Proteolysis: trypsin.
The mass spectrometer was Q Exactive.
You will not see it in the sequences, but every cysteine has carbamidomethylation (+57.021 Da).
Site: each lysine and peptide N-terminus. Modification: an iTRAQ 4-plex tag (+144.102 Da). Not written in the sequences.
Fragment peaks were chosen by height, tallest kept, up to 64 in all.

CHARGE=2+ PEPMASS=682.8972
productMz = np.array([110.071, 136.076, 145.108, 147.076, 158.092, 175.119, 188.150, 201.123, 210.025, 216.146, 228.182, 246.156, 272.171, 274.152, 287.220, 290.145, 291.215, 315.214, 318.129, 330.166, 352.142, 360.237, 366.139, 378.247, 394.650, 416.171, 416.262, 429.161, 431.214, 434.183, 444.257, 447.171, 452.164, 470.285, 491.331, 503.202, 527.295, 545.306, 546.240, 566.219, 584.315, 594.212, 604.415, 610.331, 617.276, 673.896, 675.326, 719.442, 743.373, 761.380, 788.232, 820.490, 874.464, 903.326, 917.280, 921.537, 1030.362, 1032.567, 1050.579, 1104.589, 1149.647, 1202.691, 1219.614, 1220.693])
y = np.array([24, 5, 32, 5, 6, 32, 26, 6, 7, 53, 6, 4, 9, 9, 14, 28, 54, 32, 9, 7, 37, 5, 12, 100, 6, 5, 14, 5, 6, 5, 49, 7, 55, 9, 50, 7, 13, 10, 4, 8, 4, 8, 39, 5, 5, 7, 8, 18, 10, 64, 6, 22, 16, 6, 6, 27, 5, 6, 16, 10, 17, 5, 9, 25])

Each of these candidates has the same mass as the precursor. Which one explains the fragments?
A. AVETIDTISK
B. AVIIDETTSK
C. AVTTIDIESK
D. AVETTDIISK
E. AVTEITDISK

Option D: AVETTDIISK.

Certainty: confident
Annotation:
tag ion: 145.11
a(1): 188.15
int. IS: 201.12
b(1): 216.15
a(2): 287.22
y(1): 291.22
b(2): 315.21
int. TTD: 318.13
int. VET: 330.17
y(2)-H2O: 360.24
y(2): 378.25
a(3): 416.26
int. VETT: 431.21
b(3): 444.26
int. ETTD: 447.17
y(3): 491.33
b(4)-H2O: 527.30
b(4): 545.31
y(4): 604.42
prec-H2O++: 673.90
y(5): 719.44
b(6)-H2O: 743.37
b(6): 761.38
y(6): 820.49
b(7): 874.46
y(7): 921.54
y(8)-H2O: 1032.57
y(8): 1050.58
y(9): 1149.65